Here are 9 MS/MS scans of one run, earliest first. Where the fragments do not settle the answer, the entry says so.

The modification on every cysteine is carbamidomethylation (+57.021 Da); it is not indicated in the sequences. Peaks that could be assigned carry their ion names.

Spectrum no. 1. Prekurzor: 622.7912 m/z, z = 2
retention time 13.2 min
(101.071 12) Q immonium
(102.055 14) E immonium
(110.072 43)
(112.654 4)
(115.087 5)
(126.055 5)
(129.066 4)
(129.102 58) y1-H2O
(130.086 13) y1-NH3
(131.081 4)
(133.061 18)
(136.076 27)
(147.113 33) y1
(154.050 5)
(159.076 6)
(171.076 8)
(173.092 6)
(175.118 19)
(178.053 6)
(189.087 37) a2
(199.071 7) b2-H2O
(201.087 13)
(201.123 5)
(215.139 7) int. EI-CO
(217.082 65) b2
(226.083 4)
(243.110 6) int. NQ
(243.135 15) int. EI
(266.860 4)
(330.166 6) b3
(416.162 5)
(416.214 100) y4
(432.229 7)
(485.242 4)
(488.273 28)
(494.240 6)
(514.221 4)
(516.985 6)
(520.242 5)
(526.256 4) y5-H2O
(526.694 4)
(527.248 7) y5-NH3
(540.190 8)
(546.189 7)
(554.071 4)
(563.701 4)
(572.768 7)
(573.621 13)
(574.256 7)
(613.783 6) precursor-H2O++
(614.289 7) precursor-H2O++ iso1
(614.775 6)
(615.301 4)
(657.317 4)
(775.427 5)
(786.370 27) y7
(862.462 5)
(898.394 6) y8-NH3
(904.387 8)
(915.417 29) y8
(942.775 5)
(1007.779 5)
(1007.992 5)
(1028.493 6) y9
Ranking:
1. SEIENQQPGDK [90%]
Modified residues: none
Calculated monoisotopic mass: 1243.5681 Da
Share of listed intensity explained: 57%
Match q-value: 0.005
Protein match: Serine/threonine-protein kinase fray1 (LOC107820762, A0A1S4CNF1)

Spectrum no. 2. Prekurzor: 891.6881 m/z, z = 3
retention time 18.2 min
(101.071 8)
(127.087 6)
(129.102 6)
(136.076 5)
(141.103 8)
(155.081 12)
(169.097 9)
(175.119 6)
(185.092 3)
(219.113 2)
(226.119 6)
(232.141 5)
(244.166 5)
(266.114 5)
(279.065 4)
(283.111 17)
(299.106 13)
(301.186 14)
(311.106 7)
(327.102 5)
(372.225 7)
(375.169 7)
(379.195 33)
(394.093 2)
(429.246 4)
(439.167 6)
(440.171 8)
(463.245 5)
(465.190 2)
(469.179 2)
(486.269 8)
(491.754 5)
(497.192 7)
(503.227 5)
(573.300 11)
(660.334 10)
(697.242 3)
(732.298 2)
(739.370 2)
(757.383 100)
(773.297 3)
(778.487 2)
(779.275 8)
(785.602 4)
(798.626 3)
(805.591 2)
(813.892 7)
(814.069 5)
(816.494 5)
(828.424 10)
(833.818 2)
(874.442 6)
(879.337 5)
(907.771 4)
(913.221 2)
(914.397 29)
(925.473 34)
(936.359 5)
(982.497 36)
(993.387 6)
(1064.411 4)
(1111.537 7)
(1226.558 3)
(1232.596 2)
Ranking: no peptide assigned

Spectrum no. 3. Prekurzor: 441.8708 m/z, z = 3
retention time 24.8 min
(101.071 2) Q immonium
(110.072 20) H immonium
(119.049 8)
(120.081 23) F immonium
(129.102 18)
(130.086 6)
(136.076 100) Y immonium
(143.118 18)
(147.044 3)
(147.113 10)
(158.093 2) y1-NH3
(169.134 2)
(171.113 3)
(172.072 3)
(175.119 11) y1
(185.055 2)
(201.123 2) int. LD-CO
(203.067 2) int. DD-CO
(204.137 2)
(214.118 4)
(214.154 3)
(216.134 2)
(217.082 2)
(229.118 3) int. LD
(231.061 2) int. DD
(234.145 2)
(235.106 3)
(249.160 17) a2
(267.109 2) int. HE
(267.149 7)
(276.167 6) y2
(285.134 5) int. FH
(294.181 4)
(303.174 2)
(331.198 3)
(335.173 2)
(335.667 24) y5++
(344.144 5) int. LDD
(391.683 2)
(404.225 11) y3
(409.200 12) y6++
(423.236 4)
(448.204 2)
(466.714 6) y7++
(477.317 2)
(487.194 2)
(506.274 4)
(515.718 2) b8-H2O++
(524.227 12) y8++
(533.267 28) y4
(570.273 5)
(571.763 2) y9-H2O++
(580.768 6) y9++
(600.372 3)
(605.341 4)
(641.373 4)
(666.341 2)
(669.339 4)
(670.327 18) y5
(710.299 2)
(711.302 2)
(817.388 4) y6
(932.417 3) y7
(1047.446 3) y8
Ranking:
1. YLDDFHEQTR [99%]
Modified residues: none
Calculated monoisotopic mass: 1322.5891 Da
Share of listed intensity explained: 68%
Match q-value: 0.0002

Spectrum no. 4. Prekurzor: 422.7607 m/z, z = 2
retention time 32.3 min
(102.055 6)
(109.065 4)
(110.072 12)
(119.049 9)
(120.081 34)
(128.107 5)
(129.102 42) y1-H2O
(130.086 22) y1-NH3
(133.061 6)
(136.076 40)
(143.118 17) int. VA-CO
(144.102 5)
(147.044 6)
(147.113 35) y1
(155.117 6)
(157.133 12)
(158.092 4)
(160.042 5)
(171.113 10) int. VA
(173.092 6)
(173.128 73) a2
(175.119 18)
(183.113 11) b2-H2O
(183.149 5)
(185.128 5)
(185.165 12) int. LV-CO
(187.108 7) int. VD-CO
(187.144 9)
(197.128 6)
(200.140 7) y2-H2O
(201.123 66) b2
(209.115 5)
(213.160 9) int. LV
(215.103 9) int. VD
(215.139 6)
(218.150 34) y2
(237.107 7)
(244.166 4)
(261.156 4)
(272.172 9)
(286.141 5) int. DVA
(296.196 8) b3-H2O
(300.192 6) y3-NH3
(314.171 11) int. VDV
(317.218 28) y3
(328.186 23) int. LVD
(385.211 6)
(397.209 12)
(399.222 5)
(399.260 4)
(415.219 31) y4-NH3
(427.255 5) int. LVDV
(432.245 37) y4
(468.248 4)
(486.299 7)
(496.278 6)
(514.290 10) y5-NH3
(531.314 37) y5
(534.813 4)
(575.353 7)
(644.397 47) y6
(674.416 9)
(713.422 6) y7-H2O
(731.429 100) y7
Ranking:
1. ISLVDVAK [99%]
Modified residues: none
Calculated monoisotopic mass: 843.5066 Da
Share of listed intensity explained: 70%
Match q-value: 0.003

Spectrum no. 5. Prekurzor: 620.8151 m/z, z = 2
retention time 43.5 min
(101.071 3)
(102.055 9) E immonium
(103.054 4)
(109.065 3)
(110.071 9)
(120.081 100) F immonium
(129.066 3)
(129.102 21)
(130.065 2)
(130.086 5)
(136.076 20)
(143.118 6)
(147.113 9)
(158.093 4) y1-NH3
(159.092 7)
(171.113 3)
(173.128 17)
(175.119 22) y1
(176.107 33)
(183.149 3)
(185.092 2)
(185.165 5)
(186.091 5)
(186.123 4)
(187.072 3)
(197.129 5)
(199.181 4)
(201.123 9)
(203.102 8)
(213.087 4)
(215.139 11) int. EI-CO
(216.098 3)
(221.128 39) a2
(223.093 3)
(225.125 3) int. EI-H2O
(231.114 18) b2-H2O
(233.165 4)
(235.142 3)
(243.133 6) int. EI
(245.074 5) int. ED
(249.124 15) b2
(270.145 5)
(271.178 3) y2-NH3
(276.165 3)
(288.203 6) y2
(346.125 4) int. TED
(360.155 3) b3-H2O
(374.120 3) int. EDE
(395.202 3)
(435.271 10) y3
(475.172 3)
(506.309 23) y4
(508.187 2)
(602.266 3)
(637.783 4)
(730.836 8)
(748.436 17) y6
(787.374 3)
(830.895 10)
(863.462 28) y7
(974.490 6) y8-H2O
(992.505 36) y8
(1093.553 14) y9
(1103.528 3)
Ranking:
1. FTEDEIAFIR [99%]
Modified residues: none
Calculated monoisotopic mass: 1239.6136 Da
Share of listed intensity explained: 60%
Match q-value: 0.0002

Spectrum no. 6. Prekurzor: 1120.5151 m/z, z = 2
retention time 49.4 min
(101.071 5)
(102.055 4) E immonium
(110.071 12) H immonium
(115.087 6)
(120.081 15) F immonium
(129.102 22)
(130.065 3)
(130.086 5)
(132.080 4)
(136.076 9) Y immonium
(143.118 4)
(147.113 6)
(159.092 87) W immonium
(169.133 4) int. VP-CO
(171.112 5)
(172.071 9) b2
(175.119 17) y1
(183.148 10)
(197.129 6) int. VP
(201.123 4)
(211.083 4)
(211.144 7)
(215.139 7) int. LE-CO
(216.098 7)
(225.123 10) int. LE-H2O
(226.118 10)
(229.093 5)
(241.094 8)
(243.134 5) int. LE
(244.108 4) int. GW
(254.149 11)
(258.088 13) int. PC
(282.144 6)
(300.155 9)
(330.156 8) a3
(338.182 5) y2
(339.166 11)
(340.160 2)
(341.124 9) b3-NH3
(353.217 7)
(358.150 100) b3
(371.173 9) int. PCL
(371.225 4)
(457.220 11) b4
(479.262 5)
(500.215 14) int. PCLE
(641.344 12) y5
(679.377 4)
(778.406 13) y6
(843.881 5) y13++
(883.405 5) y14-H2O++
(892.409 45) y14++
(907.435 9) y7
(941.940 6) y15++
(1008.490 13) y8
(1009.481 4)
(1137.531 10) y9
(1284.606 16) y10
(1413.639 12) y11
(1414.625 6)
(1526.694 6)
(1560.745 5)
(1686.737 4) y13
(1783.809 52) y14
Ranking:
1. NGWVPCLEFETEHGFVYR [99%]
Modified residues: only the fixed ones
Calculated monoisotopic mass: 2239.0157 Da
Share of listed intensity explained: 74%
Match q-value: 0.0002

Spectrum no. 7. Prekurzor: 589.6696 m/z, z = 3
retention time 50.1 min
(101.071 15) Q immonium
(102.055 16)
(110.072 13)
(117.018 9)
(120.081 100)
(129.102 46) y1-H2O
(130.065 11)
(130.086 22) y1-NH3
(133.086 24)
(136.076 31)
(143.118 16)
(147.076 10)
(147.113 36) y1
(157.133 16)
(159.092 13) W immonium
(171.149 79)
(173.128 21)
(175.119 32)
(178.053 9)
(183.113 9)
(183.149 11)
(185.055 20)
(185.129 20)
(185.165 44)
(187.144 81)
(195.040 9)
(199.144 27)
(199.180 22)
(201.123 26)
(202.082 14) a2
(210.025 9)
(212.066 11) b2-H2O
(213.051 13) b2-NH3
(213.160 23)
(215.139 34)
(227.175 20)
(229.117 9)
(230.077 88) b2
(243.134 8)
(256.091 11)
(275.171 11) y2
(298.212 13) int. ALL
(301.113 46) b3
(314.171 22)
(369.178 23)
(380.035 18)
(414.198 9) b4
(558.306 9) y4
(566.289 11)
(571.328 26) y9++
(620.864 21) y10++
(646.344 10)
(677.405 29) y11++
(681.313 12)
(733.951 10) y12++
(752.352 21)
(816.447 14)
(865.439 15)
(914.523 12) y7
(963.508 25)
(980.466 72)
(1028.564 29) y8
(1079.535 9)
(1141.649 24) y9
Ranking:
1. DNALLVLNSLRPWQK [99%]
Modified residues: none
Calculated monoisotopic mass: 1765.9839 Da
Share of listed intensity explained: 33%
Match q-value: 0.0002

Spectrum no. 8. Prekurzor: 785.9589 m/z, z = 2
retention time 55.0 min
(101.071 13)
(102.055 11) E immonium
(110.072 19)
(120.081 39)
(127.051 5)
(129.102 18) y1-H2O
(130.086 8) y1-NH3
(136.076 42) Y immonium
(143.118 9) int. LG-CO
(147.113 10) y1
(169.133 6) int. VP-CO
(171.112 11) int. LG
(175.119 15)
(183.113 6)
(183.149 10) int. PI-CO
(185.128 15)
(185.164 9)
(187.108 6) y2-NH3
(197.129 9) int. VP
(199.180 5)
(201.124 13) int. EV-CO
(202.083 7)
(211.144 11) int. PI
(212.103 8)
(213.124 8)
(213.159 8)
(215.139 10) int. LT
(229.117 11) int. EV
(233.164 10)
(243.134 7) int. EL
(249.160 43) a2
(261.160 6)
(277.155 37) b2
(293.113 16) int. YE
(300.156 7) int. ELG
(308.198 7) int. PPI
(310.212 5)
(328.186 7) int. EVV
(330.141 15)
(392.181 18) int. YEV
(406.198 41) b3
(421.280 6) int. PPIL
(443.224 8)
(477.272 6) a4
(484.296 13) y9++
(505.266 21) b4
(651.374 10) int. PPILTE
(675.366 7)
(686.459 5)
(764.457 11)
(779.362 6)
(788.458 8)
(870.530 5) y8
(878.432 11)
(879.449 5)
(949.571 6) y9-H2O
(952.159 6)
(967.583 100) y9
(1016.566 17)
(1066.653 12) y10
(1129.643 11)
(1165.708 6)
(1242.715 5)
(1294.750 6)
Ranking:
1. LYEVVPPILTELGK [90%]
Modified residues: none
Calculated monoisotopic mass: 1569.9018 Da
Share of listed intensity explained: 64%
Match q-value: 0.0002

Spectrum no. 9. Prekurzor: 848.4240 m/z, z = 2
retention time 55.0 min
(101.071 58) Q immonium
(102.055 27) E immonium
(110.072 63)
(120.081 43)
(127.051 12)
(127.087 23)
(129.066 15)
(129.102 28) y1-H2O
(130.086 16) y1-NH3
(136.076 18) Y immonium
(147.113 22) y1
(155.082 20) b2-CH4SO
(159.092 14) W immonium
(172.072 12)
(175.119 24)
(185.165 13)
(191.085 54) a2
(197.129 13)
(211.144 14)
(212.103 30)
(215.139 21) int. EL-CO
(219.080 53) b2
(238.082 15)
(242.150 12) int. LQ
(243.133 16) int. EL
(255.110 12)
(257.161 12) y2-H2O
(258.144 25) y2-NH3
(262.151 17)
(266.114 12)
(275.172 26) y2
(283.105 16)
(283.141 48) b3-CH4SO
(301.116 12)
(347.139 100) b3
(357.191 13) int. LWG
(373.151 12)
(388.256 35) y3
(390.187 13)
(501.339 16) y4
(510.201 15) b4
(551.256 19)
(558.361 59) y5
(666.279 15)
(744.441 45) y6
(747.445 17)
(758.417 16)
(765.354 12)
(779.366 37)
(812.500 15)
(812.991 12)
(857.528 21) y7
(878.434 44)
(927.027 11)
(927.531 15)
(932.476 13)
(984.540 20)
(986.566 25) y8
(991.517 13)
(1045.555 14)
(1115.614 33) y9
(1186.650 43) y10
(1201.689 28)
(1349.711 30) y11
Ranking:
1. M(+15.99)AQYAEELWGLLQK [99%]
Modified residues: oxidation on M1
Calculated monoisotopic mass: 1694.8338 Da
Share of listed intensity explained: 57%
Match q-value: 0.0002

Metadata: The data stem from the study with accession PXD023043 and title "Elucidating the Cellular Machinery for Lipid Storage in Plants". The sample was obtained from Nicotiana benthamiana. The enzyme used for digestion was trypsin. Instrument for these spectra: Q Exactive.